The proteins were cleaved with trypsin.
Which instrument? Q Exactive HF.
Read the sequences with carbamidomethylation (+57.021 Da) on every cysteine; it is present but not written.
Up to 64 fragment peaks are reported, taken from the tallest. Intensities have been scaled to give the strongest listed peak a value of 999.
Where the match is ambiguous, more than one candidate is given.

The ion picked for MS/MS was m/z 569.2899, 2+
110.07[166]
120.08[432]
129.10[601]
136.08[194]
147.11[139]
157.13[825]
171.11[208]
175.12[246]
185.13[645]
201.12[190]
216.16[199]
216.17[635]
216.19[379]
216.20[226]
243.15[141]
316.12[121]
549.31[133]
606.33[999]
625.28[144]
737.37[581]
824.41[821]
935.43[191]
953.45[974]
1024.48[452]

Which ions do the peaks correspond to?
606.33 [y(6)], 953.45 [y(9)], 157.13 [a(2)], 824.41 [y(8)], 185.13 [b(2)], 737.37 [y(7)], 1024.48 [y(10)], 120.08 [imm F], 175.12 [y(1)], 171.11 [int. GI], 935.43 [y(9)-H2O], 549.31 [y(5)]

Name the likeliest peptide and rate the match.
1. LAESMGGIGFR (near certain)

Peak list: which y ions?
y1, y5, y6, y7, y8, y9 and y10.